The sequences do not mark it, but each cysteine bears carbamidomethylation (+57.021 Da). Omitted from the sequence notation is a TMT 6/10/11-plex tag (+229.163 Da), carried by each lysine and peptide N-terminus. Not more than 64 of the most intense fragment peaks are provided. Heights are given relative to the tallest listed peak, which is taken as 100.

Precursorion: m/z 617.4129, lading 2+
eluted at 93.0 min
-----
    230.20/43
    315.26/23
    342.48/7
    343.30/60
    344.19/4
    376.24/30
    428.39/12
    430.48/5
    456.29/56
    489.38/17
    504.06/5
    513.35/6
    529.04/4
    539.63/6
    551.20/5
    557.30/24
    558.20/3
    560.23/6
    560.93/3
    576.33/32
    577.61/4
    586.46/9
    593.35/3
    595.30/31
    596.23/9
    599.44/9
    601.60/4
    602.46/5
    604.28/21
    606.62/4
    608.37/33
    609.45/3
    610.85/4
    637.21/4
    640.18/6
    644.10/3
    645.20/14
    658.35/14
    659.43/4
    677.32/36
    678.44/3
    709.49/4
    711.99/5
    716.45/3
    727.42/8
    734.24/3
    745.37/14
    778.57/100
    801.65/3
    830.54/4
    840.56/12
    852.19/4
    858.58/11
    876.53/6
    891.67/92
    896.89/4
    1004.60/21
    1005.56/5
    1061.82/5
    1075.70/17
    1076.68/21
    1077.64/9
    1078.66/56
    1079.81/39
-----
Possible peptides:
1. LITTSLK - very strong
Modifications: only the fixed ones | Chemical formula: C51[13C]8H106N10[15N]2O15 | Precursor error: +0.2 ppm | Matched intensity: 57% | Cleavages seen: 6 of 6 | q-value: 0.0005 | Protein: E3 ubiquitin-protein ligase (PAPYR_3188, A0ABQ8UN07) | Location: 2264-2270 | Order not shown by the fragments: none
Fragment assignments: 376.24 = y1+ | 489.38 = y2+ | 576.33 = y3+ | 677.32 = y4+ | 778.57 = y5+ | 891.67 = y6+ | 343.30 = b1+ | 456.29 = b2+ | 557.30 = b3+ | 658.35 = b4+ | 745.37 = b5+ | 858.58 = b6+ | 727.42 = b5-H2O+ | 840.56 = b6-H2O+ | 315.26 = a1+ | 428.39 = a2+ | 830.54 = a6+ | 608.37 = parent-H2O++ | 558.20 = b3+ iso1 | 678.44 = y4+ iso1

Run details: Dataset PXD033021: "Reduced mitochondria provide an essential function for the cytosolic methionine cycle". The sample was obtained from Paratrimastix pyriformis. Experimental condition: material: cells; tmt channels: differential centrifugation subcellular fractions (LOPIT). Digested with trypsin. Note that the data were acquired on Orbitrap Fusion with CID fragmentation. Low-resolution MS/MS; allow 0.5 m/z on fragment masses.